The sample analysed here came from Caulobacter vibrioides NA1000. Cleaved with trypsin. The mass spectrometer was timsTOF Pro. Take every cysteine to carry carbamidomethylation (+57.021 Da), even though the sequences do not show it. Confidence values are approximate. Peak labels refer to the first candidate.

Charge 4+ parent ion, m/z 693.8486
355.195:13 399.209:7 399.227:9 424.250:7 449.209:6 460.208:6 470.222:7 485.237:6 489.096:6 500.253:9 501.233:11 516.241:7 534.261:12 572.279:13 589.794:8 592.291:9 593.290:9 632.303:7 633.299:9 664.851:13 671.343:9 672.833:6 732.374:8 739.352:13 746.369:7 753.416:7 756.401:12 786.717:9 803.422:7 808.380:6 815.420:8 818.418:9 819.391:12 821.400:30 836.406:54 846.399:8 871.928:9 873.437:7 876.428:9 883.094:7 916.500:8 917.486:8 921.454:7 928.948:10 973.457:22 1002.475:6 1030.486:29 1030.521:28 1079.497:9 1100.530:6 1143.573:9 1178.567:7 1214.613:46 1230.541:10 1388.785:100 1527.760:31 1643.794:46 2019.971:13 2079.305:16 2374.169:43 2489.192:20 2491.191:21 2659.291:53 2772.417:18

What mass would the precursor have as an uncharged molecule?
In daltons, 2771.365, from (m/z − 1.00728) × 4.

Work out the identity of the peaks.
mz,ion
355.195,int. PEK
399.227,b4
470.222,int. DPEK
572.279,y11²⁺
592.291,y6
632.303,int. PEKYN
739.352,y7
753.416,b7
815.420,b16²⁺
819.391,y8-NH3
836.406,y8
871.928,y18²⁺
928.948,y19²⁺
973.457,y9
1030.486,y10
1030.521,b9
1143.573,y11
1178.567,y23-H2O²⁺
1214.613,y12
1643.794,y17
2019.971,y20
2374.169,y23
2489.192,y24
2659.291,y26

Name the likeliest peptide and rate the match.
LGIDPEKYNVN(+0.98)GGSIAIGHPFGMTGAR
Confidence: very likely

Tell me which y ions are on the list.
y6, y7, y8, y9, y10, y11, y12, y17, y18, y19, y20, y23, y24 and y26.

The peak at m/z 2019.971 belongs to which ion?
The ion y20 accounts for m/z 2019.971: the last 20 residues (YNVNGGSIAIGHPFGMTGAR), charge 1+.